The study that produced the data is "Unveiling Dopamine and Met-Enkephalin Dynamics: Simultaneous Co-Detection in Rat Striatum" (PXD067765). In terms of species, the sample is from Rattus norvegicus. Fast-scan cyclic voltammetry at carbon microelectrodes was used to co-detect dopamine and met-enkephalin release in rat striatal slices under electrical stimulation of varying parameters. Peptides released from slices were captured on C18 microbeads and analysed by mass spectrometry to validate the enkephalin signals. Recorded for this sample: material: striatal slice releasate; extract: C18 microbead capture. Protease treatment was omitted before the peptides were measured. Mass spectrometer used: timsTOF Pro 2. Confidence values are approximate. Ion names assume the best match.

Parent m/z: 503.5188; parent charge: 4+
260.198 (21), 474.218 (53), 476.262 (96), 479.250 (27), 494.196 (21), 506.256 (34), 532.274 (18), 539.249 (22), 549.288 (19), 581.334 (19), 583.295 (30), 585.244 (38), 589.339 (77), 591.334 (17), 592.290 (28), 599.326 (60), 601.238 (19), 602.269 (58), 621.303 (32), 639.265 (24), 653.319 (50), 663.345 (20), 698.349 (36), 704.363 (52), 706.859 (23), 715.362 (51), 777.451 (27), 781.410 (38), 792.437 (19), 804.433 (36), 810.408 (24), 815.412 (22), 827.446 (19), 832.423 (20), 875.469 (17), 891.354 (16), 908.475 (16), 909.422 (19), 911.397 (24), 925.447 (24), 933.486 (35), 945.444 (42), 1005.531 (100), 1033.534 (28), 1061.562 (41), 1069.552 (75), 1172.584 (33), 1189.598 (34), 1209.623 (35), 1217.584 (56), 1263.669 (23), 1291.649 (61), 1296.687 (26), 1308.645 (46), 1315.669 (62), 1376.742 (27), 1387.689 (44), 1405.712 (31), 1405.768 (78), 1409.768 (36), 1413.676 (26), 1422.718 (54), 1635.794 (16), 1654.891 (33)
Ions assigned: 260.20 y2 +LK, 476.26 y4 +SE, 589.34 y5 +I, 804.43 y7 +TN, 1069.55 y9 +HQ, 599.33 y10^2 +K, 1296.69 y11 +V, 1409.77 y12 +L, 827.45 y14^2 +DE, 602.27 b5, 715.36 b6 +L, 1308.65 b11, 1422.72 b12 +N, 1635.79 y14-H2O, 933.49 y16-NH3^2, 585.24 b5-NH3, 698.35 b6-NH3, 1061.56 b9-H2O, 1189.60 b10-H2O, 1291.65 b11-NH3, 1405.71 b12-NH3
Possible peptides:
#1 KTQDELVKHQTNISELK (near certain)
Modifications: none
Formula: C86H147N25O30
Precursor mass error: -14.1 ppm
Share of listed intensity explained: 41%
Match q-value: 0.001
Neutral mass: 2010.046 Da